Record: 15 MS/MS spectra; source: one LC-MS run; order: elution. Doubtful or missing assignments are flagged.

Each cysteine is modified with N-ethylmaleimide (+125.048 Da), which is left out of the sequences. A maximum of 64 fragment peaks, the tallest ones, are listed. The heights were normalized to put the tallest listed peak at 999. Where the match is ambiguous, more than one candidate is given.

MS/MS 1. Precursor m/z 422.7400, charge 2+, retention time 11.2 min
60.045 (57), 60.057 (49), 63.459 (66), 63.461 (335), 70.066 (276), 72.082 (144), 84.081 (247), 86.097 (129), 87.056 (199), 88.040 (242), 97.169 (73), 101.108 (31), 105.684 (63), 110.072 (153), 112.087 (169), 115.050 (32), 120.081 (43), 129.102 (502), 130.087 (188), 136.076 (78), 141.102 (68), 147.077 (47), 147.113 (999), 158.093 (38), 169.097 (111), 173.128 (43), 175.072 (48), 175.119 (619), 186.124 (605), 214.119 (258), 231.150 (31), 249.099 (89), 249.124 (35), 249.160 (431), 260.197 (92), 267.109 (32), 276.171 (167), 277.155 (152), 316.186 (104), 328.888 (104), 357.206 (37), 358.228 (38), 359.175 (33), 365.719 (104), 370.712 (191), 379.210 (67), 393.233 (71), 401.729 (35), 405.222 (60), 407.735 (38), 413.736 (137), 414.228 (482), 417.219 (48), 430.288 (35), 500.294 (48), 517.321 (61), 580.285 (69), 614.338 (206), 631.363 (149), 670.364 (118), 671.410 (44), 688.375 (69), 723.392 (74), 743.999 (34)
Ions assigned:
  175.119 y1
  430.288 y3
  517.321 y4
  631.363 y5
  316.186 y5^2+
  365.719 y6^2+
  214.119 b2
  670.364 b6
  158.093 y1-NH3
  500.294 y4-NH3
  614.338 y5-NH3
  357.206 y6-NH3^2+
  87.056 a1
  186.124 a2
  413.736 prec-H2O^2+
  414.228 prec-NH3^2+
  60.045 imm(S)
  72.082 imm(V)
  112.087 imm(R-NH3)
Ranking:
- NVNSVRR - 85%
- none of these - 15%
Calculated monoisotopic mass: 843.4675 Da; Source protein: Acetyl-CoA carboxylase, isoform A (Acc, A1Z784); Protein positions: 2420-2426; Neutral mass: 843.465 Da

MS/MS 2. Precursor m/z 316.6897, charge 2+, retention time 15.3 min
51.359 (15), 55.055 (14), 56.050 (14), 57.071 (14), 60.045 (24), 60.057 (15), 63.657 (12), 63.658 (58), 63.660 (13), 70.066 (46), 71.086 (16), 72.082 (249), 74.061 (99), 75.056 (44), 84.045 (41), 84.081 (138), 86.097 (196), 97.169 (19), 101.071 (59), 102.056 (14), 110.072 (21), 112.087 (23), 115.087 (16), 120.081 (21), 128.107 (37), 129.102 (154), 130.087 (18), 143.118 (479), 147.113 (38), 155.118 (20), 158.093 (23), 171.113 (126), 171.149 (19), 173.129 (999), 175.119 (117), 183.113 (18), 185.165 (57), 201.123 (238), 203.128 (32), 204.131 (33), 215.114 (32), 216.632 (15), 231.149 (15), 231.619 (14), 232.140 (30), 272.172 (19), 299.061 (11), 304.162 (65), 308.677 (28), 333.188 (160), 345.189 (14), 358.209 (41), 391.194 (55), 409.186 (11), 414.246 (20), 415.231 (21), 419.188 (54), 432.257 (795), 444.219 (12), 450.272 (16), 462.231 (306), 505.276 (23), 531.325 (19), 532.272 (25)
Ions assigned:
  147.113 y1
  204.131 y2
  531.325 y6
  129.102 y1-H2O
  130.087 y1-NH3
  74.061 a1
  84.081 imm(K-NH3)
Ranking:
- TKAAGGK - 35%
- none of these - 65%
Neutral mass: 631.365 Da

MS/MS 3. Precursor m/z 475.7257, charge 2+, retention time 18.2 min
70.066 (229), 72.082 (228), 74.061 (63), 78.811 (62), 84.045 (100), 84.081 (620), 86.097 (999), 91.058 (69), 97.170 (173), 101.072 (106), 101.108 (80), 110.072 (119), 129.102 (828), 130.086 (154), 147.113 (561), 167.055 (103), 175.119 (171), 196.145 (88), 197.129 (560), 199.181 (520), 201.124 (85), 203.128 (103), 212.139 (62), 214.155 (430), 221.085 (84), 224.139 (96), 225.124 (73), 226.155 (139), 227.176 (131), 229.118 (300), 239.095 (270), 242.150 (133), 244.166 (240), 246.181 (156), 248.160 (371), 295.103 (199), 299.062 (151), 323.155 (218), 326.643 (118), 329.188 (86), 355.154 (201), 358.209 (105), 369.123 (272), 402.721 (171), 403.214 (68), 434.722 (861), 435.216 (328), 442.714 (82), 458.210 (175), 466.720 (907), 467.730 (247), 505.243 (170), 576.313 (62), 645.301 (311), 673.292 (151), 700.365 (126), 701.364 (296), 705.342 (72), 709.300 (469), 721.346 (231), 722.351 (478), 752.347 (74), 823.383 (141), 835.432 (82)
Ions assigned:
  147.113 y1
  244.166 y2
  358.209 y3
  505.243 y4
  326.643 y5^2+
  709.300 y6
  355.154 y6^2+
  242.150 b2
  129.102 y1-H2O
  130.086 y1-NH3
  226.155 y2-H2O
  645.301 y6-CH4SO
  323.155 y6-CH4SO^2+
  224.139 b2-H2O
  225.124 b2-NH3
  101.072 a1
  214.155 a2
  466.720 prec-H2O^2+
  70.066 imm(P)
  84.045 imm(Q-NH3)
  84.081 imm(K-NH3)
  86.097 imm(L/I)
  101.108 imm(K)
Ranking:
- QIGM(+15.99)M(+15.99)NPK - 95%
Calculated monoisotopic mass: 949.4361 Da; Source protein: Gem-associated protein 5 (rig, Q86BY9); Protein positions: 548-555; Neutral mass: 949.437 Da

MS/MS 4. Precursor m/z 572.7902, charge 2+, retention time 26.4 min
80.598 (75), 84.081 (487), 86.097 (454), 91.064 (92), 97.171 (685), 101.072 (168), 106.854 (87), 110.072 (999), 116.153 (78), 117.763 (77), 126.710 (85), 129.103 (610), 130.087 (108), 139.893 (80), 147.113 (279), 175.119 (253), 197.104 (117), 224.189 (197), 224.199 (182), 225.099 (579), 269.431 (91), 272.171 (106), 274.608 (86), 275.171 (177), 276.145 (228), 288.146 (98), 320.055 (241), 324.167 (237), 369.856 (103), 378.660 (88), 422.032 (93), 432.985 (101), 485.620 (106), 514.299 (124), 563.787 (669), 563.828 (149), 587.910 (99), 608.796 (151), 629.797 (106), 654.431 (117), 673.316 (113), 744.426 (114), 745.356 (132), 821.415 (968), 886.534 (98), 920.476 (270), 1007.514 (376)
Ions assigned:
  147.113 y1
  821.415 y7
  920.476 y8
  1007.514 y9
  225.099 b2
  324.167 b3
  129.103 y1-H2O
  130.087 y1-NH3
  197.104 a2
  563.787 prec-H2O^2+
  84.081 imm(K-NH3)
  101.072 imm(Q)
  110.072 imm(H)
Ranking:
- HSVPYQTNAK - 70%
- none of these - 30%
Neutral mass: 1143.566 Da

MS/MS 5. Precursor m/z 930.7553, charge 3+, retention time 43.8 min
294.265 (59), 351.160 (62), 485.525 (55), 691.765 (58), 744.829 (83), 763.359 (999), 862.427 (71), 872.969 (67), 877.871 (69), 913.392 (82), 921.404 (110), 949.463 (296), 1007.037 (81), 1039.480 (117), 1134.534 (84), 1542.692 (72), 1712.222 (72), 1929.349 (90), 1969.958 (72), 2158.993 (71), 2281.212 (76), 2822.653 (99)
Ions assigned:
  763.359 y9
  862.427 y10
  949.463 y11
  1134.534 y13
  1039.480 b10
  1542.692 b15
  921.404 b18^2+
Ranking:
- SNQSTPTHSVSTSNNNNASVPSSGGGSSK - 60%
- none of these - 40%
Neutral mass: 2789.244 Da

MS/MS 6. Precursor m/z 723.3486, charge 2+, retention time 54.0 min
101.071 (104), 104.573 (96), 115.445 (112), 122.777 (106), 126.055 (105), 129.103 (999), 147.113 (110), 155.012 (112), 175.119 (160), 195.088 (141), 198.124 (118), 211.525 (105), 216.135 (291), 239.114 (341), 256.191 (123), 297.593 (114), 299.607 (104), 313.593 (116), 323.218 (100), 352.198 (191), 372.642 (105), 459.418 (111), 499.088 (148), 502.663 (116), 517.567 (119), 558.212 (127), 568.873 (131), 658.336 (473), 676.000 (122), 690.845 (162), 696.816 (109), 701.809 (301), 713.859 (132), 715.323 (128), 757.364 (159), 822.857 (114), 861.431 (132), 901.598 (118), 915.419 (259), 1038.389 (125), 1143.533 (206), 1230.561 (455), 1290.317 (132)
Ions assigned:
  147.113 y1
  915.419 y7
  1143.533 y9
  1230.561 y10
  216.135 b2
  129.103 y1-H2O
  198.124 b2-H2O
Ranking:
- SKSEVYFENTNK - 85%
- none of these - 15%
Calculated monoisotopic mass: 1444.6834 Da; Source protein: Intermembrane lipid transfer protein Vps13 (Vps13, A1Z713); Protein positions: 2193-2204; Neutral mass: 1444.683 Da

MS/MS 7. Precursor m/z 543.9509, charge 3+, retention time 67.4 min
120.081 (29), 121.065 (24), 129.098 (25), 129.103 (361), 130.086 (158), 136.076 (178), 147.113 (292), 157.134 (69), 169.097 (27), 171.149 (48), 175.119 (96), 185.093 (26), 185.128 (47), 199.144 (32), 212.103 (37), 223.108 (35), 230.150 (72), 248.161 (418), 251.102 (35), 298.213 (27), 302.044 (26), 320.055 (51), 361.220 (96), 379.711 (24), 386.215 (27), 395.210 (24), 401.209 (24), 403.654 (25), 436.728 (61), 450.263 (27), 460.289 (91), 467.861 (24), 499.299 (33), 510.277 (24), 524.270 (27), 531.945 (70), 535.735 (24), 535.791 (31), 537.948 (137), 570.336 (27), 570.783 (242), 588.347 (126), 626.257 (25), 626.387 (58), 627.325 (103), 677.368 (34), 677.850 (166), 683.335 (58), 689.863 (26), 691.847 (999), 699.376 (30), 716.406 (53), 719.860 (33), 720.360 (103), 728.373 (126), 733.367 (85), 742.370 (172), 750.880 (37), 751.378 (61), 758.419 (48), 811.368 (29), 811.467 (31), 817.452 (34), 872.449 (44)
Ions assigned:
  147.113 y1
  248.161 y2
  386.215 b4
  499.299 b5
  570.336 b6
  570.783 b10^2+
  627.325 b11^2+
  691.847 b12^2+
  742.370 b13^2+
  129.103 y1-H2O
  130.086 y1-NH3
  230.150 y2-H2O
  728.373 y13-H2O^2+
  683.335 b12-NH3^2+
  733.367 b13-H2O^2+
  537.948 prec-H2O^3+
  157.134 internal AI-CO
  185.128 internal AI
Ranking:
- RSAAIACRGEIETK - 95%
Calculated monoisotopic mass: 1628.8304 Da; Source protein: Calcium-transporting ATPase sarcoplasmic/endoplasmic reticulum type (SERCA, P22700); Protein positions: 465-478; Neutral mass: 1628.831 Da

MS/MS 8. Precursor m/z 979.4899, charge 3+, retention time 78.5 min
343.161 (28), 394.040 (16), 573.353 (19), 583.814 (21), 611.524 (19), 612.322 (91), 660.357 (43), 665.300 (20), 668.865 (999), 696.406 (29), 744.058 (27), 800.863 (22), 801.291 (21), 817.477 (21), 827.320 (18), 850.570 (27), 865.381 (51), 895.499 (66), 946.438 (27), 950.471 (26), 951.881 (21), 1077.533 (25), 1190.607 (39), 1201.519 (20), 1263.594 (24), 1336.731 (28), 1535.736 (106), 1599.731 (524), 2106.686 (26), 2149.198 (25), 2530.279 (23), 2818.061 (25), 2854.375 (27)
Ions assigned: nothing assigned
Ranking: not identified
Neutral mass: 2935.448 Da

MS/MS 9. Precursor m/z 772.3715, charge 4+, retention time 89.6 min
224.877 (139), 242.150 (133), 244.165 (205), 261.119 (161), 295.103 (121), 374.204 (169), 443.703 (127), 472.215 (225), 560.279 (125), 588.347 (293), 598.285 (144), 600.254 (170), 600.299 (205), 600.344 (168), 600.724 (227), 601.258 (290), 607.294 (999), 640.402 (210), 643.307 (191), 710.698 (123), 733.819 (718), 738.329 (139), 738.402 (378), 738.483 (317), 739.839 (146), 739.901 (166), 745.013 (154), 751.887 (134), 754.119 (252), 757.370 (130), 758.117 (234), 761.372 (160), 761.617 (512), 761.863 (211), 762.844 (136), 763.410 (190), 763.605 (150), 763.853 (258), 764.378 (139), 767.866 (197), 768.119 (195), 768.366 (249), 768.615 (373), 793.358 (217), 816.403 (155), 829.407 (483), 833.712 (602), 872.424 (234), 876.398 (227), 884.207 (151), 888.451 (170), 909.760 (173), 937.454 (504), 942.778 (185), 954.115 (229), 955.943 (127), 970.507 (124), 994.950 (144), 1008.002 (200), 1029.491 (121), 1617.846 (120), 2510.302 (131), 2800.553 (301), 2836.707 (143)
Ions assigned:
  588.347 y5
  937.454 y16^2+
  829.407 y21^3+
  872.424 y22^3+
  472.215 b4
  601.258 b5
  443.703 b7^2+
  607.294 b10^2+
  793.358 b13^2+
  643.307 b16^3+
  833.712 b21^3+
  876.398 b22^3+
  598.285 b10-H2O^2+
  955.943 b16-NH3^2+
  767.866 prec-H2O^4+
  768.119 prec-NH3^4+
  1029.491 prec^3+
  768.366 prec-NH3^4+ isotope
  768.615 prec-NH3^4+ 2nd isotope
Ranking:
- AREDEERIVDNEEVSRPTEEDQVVSR - 90%
Calculated monoisotopic mass: 3085.4548 Da; Source protein: Lysosomal dipeptide transporter MFSD1 (mrva, Q9VS47); Protein positions: 2-27; Neutral mass: 3085.457 Da

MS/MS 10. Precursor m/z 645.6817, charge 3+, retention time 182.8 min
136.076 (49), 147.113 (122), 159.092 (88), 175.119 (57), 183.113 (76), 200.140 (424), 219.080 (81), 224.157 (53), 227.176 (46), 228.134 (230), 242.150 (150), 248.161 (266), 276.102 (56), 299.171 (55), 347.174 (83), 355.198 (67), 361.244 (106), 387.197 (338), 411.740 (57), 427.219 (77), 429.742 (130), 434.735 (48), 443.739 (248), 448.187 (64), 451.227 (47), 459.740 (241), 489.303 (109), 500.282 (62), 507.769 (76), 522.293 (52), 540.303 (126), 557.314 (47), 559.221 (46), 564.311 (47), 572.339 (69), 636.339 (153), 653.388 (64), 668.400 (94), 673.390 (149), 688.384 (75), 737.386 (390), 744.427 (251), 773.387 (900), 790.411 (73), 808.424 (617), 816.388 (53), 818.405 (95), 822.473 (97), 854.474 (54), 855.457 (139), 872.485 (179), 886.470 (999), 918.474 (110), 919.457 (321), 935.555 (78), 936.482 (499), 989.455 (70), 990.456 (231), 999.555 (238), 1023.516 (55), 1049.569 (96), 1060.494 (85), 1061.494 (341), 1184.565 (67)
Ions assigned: nothing assigned
Ranking: not identified
Neutral mass: 1934.023 Da

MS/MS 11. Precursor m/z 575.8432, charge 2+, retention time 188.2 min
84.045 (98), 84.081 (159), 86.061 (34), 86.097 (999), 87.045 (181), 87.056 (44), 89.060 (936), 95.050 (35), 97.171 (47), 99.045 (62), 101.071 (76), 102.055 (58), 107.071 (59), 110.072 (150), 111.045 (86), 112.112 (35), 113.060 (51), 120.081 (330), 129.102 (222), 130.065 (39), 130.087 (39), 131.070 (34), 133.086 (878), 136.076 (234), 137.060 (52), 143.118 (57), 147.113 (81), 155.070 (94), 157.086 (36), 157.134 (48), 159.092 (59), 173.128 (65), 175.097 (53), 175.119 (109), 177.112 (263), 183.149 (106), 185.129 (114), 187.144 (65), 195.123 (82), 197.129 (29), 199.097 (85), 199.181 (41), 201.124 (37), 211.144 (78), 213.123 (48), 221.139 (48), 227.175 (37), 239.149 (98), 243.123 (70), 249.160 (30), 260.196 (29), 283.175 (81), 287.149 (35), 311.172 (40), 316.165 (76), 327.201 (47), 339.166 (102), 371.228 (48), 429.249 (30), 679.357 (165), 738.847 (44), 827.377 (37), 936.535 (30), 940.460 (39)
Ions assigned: nothing assigned
Ranking: no reliable match
Neutral mass: 1149.672 Da

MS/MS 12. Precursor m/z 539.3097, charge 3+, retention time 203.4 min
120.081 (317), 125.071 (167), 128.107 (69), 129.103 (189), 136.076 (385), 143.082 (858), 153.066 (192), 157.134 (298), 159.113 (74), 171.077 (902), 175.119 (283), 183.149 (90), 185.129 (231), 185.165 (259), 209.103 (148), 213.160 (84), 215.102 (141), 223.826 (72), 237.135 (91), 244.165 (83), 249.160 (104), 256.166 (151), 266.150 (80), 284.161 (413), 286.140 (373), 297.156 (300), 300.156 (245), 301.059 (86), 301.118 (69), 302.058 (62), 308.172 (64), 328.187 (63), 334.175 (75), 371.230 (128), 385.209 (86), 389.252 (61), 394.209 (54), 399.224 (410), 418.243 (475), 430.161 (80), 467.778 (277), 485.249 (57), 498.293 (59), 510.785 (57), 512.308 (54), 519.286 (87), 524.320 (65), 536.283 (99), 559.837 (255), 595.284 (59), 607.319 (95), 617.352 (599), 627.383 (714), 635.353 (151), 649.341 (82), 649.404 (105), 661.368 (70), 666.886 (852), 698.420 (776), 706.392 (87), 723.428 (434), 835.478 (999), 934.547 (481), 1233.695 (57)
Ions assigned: nothing assigned
Ranking: no peptide assigned
Neutral mass: 1614.907 Da

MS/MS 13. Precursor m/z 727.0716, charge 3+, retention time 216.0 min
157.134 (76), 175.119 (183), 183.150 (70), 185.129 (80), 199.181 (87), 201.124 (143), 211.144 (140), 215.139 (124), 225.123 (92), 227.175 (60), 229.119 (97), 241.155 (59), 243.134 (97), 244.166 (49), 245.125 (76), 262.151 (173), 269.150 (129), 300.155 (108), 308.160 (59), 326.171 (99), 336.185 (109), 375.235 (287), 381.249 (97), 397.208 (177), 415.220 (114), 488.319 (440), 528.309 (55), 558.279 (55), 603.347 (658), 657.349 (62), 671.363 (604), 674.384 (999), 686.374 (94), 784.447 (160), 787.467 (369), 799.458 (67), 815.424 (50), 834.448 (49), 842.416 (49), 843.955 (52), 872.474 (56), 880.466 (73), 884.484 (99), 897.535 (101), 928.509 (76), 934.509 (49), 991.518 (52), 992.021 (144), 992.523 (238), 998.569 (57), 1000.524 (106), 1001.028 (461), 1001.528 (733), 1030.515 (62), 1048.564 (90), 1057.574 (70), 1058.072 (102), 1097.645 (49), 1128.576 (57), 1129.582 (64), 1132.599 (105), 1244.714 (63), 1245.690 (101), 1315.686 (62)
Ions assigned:
  175.119 y1
  671.363 y5
  336.185 y5^2+
  784.447 y6
  897.535 y7
  1097.645 y9
  1244.714 y10
Ranking:
- SGTTTNFIIFSLLIPYVHR - 80%
- none of these - 20%
Neutral mass: 2178.193 Da

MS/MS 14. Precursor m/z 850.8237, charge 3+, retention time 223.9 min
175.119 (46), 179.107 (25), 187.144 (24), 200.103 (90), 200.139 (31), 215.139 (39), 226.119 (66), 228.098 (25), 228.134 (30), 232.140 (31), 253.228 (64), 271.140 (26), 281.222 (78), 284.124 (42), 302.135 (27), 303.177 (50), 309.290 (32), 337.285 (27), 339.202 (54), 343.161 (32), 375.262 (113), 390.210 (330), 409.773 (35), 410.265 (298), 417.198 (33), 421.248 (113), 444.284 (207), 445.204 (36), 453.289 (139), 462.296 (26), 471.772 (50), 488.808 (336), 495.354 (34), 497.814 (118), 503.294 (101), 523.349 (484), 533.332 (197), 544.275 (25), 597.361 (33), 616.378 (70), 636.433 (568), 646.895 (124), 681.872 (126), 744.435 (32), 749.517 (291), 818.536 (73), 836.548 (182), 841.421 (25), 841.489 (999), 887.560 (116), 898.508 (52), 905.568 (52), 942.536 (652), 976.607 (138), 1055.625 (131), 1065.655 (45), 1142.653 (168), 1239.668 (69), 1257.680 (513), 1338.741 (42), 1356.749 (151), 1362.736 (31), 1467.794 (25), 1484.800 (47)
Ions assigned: nothing assigned
Ranking: unassigned
Neutral mass: 2549.449 Da

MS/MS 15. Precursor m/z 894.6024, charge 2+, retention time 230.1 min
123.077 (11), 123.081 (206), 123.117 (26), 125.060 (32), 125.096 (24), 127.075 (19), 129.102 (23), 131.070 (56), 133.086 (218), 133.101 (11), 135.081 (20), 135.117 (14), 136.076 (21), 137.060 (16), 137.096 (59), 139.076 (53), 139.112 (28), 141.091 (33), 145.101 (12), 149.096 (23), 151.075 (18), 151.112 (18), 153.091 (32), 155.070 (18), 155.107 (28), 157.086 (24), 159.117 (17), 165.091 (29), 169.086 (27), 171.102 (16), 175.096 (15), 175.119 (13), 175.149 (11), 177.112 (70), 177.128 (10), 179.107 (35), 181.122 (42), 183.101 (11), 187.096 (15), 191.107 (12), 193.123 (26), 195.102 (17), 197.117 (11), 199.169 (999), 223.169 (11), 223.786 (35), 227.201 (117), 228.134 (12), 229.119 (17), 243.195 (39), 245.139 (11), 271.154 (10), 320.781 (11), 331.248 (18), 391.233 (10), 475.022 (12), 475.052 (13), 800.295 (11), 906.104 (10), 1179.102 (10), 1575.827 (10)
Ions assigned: nothing assigned
Ranking: none found
Neutral mass: 1787.190 Da

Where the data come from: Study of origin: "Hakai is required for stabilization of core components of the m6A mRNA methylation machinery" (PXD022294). Sample source (organism): Drosophila melanogaster. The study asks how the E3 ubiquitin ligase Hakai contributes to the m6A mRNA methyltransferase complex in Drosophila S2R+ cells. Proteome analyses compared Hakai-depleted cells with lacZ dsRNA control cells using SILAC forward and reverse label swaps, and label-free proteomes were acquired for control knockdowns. Sample details: strain: S2R+; material: cells; genotype: control knockdown (lacZ dsRNA). Protein digestion was performed with trypsin. Peptides were fragmented with HCD and the spectra were recorded on Q Exactive Plus.